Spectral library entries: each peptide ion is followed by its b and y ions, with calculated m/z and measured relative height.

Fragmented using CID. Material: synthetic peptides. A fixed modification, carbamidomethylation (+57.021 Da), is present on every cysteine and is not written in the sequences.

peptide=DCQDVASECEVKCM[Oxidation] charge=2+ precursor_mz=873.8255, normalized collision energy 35
	276.065  30 = b2+
	326.084  300 = y2+
	404.123  90 = b3+
	454.179  839 = y3+
	486.185  20 = y7++
	519.150  160 = b4+
	529.701  20 = y8++
	553.247  260 = y4+
	618.219  340 = b5+
	672.267  70 = y11++
	682.290  170 = y5+
	689.256  350 = b6+
	711.287  10 = b12++
	736.297  260 = y12++
	776.288  130 = b7+
	791.303  130 = b13++
	816.312  110 = y13++
	842.320  490 = y6+
	905.331  150 = b8+
	971.363  230 = y7+
	1058.395  949 = y8+
	1065.361  130 = b9+
	1129.432  999 = y9+
	1194.404  230 = b10+
	1228.501  150 = y10+
	1293.472  979 = b11+
	1343.528  110 = y11+
	1421.567  270 = b12+
	1471.586  20 = y12+
	1581.598  80 = b13+

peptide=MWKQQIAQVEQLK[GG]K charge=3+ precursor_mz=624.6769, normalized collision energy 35
	315.700  100 = y4++
	318.127  250 = b2+
	351.673  30 = b5++
	380.222  40 = y5++
	389.251  260 = y2+
	408.215  110 = b6++
	429.756  400 = y6++
	443.734  130 = b7++
	446.222  90 = b3+
	493.785  140 = y7++
	502.335  310 = y3+
	507.763  220 = b8++
	529.304  410 = y8++
	557.297  400 = b9++
	574.281  100 = b4+
	585.846  90 = y9++
	630.393  110 = y4+
	649.875  30 = y10++
	685.848  120 = b11++
	702.339  130 = b5+
	713.904  100 = y11++
	742.390  140 = b12++
	759.436  999 = y5+
	777.952  729 = y12++
	815.423  220 = b6+
	858.504  589 = y6+
	863.459  899 = b13++
	870.991  280 = y13++
	886.460  250 = b7+
	986.563  270 = y7+
	1014.519  120 = b8+
	1057.600  140 = y8+
	1113.587  70 = b9+
	1170.684  10 = y9+
	1242.630  30 = b10+

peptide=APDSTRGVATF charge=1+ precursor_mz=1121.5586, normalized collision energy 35
	628.305  70 = b6+
	650.362  20 = y6+
	751.410  30 = y7+
	784.395  20 = b8+
	838.442  999 = y8+
	855.432  30 = b9+
	953.469  430 = y9+
	956.480  60 = b10+

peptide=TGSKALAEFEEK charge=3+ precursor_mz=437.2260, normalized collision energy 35
	147.113  60 = y1+
	159.076  110 = b2+
	246.108  10 = b3+
	276.155  460 = y2+
	276.637  110 = y4++
	279.666  60 = b6++
	315.184  180 = b7++
	341.158  80 = y5++
	374.203  30 = b4+
	376.677  230 = y6++
	379.706  310 = b8++
	405.198  180 = y3+
	445.241  50 = b5+
	453.240  60 = b9++
	468.737  10 = y8++
	517.761  120 = b10++
	532.785  70 = y9++
	552.266  829 = y4+
	558.325  260 = b6+
	576.301  999 = y10++
	582.283  50 = b11++
	604.812  829 = y11++
	629.362  310 = b7+
	681.309  500 = y5+
	752.346  180 = y6+
	758.404  170 = b8+
	865.430  10 = y7+
	905.473  30 = b9+
	936.467  20 = y8+

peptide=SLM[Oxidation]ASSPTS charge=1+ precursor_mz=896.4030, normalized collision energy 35
	304.150  92 = y3+
	348.159  108 = b3+
	391.182  215 = y4+
	419.196  292 = b4+
	478.214  61 = y5+
	506.228  169 = b5+
	549.251  123 = y6+
	593.260  999 = b6+
	690.313  46 = b7+
	696.287  369 = y7+
	791.360  446 = b8+

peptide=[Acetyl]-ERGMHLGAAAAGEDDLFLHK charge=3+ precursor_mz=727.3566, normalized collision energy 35
	284.172  50 = y2+
	327.145  100 = b5++
	328.162  30 = b2+
	329.208  10 = y5++
	383.687  100 = b6++
	385.183  30 = b3+
	397.256  50 = y3+
	412.198  370 = b7++
	447.716  420 = b8++
	483.235  999 = b9++
	516.224  70 = b4+
	518.753  689 = b10++
	537.267  40 = y9++
	544.324  80 = y4+
	554.272  350 = b11++
	572.785  60 = y10++
	582.783  170 = b12++
	608.304  50 = y11++
	643.822  30 = y12++
	647.304  190 = b13++
	653.282  270 = b5+
	657.408  170 = y5+
	679.341  140 = y13++
	704.817  220 = b14++
	707.852  40 = y14++
	762.331  200 = b15++
	764.394  60 = y15++
	766.366  70 = b6+
	772.435  90 = y6+
	818.873  190 = b16++
	823.388  30 = b7+
	832.923  20 = y16++
	887.462  130 = y7+
	892.407  240 = b17++
	894.425  50 = b8+
	898.443  10 = y17++
	926.954  30 = y18++
	948.949  350 = b18++
	965.462  50 = b9+
	1005.005  10 = y19++
	1016.505  100 = y8+
	1017.479  210 = b19++
	1036.499  40 = b10+
	1073.526  519 = y9+
	1107.536  30 = b11+
	1144.563  250 = y10+
	1215.600  100 = y11+
	1286.638  40 = y12+
	1414.696  20 = y14+

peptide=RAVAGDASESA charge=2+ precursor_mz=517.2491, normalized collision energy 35
	177.087  160 = y2+
	306.130  30 = y3+
	321.172  20 = b7++
	327.214  110 = b3+
	393.162  70 = y4+
	398.251  50 = b4+
	429.209  140 = b9++
	455.272  80 = b5+
	464.199  300 = y5+
	472.725  999 = b10++
	570.299  70 = b6+
	579.226  30 = y6+
	636.247  30 = y7+
	641.337  140 = b7+
	707.284  80 = y8+
	728.369  120 = b8+
	806.353  20 = y9+
	857.411  559 = b9+
	944.443  10 = b10+

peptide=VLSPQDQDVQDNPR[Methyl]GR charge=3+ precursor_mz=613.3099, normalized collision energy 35
	213.160  50 = b2+
	300.192  50 = b3+
	307.180  20 = y5++
	478.257  30 = y8++
	535.771  10 = y9++
	599.800  30 = y10++
	657.313  30 = y11++
	721.343  20 = y12++
	769.869  470 = y13++
	813.385  999 = y14++
	869.927  30 = y15++

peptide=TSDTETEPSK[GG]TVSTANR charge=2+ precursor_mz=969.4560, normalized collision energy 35
	360.199  20 = y3+
	405.162  10 = b4+
	461.247  40 = y4+
	534.204  30 = b5+
	548.279  150 = y5+
	587.812  40 = y10++
	635.252  20 = b6+
	647.347  70 = y6+
	702.857  20 = y12++
	748.395  160 = y7+
	764.294  80 = b7+
	767.379  10 = y13++
	817.903  90 = y14++
	875.416  50 = y15++
	948.379  20 = b9+
	990.533  50 = y8+
	1077.565  50 = y9+
	1174.617  999 = y10+
	1190.517  50 = b10+
	1291.565  20 = b11+
	1303.660  140 = y11+
	1390.633  50 = b12+
	1404.708  110 = y12+
	1477.665  10 = b13+
	1533.750  20 = y13+
	1578.713  10 = b14+

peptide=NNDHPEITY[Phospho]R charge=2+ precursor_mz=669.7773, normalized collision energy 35
	229.093  20 = b2+
	344.120  20 = b3+
	418.149  30 = y2+
	429.691  50 = y6++
	481.179  230 = b4+
	498.221  210 = y7++
	519.196  80 = y3+
	555.734  110 = y8++
	578.232  20 = b5+
	612.756  120 = y9++
	632.280  90 = y4+
	707.274  30 = b6+
	761.323  40 = y5+
	820.358  40 = b7+
	858.376  999 = y6+
	995.435  80 = y7+
	1110.462  30 = y8+
	1164.436  20 = b9+

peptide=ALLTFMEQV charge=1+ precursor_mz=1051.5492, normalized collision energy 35
	375.187  20 = y3+
	399.260  20 = b4+
	506.228  70 = y4+
	546.329  220 = b5+
	653.296  140 = y5+
	677.369  300 = b6+
	754.344  150 = y6+
	806.412  549 = b7+
	867.428  130 = y7+
	934.470  999 = b8+